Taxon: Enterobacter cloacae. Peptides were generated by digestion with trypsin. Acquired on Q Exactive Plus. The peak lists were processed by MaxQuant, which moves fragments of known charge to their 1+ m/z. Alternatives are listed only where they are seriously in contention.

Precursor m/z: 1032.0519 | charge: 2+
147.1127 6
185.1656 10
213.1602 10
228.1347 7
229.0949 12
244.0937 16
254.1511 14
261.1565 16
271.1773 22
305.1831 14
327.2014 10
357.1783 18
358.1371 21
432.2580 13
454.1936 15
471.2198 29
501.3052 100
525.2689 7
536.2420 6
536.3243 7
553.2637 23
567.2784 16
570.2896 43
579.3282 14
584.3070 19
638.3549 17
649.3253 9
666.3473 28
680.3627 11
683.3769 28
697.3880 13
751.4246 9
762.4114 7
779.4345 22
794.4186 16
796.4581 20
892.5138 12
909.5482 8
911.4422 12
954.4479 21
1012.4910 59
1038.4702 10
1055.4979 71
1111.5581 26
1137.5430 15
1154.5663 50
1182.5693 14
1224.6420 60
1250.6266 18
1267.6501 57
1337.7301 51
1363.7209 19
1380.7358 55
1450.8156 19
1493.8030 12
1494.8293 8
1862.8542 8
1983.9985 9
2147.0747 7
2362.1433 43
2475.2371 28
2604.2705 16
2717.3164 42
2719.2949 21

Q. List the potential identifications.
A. VLNNEIILVTC[+57.0215]GSAFK[+43.0058]NK
Certainty: high

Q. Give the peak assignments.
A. 147.1127 -> y1; 185.1656 -> a2; 213.1602 -> b2; 228.1347 -> internal-LN; 229.0949 -> internal-NN; 244.0937 -> internal-NE; 261.1565 -> y2; 327.2014 -> b3; 357.1783 -> internal-NEI; 358.1371 -> internal-NNE; 432.2580 -> y3; 471.2198 -> internal-LNNE; 553.2637 -> b5-NH3; 570.2896 -> b5; 579.3282 -> y4; 666.3473 -> b6-NH3; 683.3769 -> b6; 779.4345 -> b7-NH3; 794.4186 -> y7; 796.4581 -> b7; 892.5138 -> b8-NH3; 909.5482 -> b8; 954.4479 -> y8; 1038.4702 -> y9-NH3; 1055.4979 -> y9; 1137.5430 -> y10-NH3; 1154.5663 -> y10; 1250.6266 -> y11-NH3; 1267.6501 -> y11; 1380.7358 -> y12

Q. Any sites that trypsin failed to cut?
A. Missed cleavages: none.

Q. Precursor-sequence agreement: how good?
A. Calculated m/z: 1032.0513; error: +0.6 ppm.